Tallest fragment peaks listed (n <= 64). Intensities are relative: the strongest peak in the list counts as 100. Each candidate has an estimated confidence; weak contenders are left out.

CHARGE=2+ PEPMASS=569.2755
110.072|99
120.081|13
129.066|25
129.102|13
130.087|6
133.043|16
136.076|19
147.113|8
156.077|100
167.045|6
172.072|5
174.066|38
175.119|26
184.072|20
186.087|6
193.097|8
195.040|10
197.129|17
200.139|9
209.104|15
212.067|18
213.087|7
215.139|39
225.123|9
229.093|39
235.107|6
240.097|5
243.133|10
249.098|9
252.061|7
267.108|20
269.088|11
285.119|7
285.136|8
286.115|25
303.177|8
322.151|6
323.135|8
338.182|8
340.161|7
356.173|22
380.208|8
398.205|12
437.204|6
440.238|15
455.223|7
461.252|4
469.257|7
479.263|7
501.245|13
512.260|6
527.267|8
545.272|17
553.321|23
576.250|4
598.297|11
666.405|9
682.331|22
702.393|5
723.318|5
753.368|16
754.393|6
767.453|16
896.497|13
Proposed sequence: NNGVAHFLEH (99%)
Modifications: none; Calculated mass: 1136.5363 Da; Intensity explained: 53%; Bonds covered: 8 of 9; Observed mass: 1136.536 Da; Peptide ends: one end was not made by the enzyme
Explained peaks:
* 110.072 = imm. H
* 120.081 = imm. F
* 156.077 = y1+
* 172.072 = int(NG)
* 209.104 = int(AH)
* 212.067 = b2-NH3+
* 215.139 = int(LE-CO)
* 225.123 = int(LE-H2O)
* 229.093 = b2+
* 243.133 = int(LE)
* 267.108 = y2-H2O+
* 269.088 = b3-NH3+
* 285.119 = y2+
* 285.136 = int(HF)
* 286.115 = b3+
* 356.173 = int(AHF)
* 398.205 = y3+
* 469.257 = int(AHFL)
* 545.272 = y4+
* 576.250 = b6-NH3+
* 682.331 = y5+
* 723.318 = b7-NH3+
* 753.368 = y6+

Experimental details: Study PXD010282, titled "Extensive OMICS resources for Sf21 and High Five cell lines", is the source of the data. The study covers Spodoptera frugiperda and Trichoplusia ni. Sample details: strain: Sf21; material: cells; extract: tryptic peptides, high pH reversed-phase prefractionated; method: MaxQuant Andromeda peak list, HCD FTMS. Proteins were digested with trypsin. Where isotope peaks gave a fragment's charge, it was converted to its singly charged m/z.